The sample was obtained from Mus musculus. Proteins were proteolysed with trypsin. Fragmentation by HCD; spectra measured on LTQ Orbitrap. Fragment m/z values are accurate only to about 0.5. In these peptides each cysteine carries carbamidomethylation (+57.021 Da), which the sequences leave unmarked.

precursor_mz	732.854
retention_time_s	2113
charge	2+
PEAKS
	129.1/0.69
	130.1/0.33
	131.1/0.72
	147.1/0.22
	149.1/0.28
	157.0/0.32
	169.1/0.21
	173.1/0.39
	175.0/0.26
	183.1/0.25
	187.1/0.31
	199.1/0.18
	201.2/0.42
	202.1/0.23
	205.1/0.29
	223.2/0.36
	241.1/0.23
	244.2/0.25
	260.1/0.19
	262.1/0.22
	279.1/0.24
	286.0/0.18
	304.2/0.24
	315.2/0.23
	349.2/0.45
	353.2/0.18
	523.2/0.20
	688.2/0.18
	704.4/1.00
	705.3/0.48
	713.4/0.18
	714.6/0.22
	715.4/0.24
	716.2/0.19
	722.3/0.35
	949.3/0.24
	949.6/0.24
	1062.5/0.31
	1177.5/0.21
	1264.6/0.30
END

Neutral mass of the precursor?
The neutral mass is 1463.693 Da, from (m/z − 1.00728) × 2.

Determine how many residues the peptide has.
Number of residues: 13.

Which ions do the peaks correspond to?
129.1 y1-H2O
147.1 y1
173.1 a2
183.1 b2-H2O
201.2 b2
244.2 y2-H2O
260.1 a3
262.1 y2
349.2 y3
715.4 a7
722.3 y6
949.3 y8
1062.5 y9
1177.5 y10
1264.6 y11

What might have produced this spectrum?
VTSDLNLNCVSDK [0.99]

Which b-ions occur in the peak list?
b2.

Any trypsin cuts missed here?
There are none.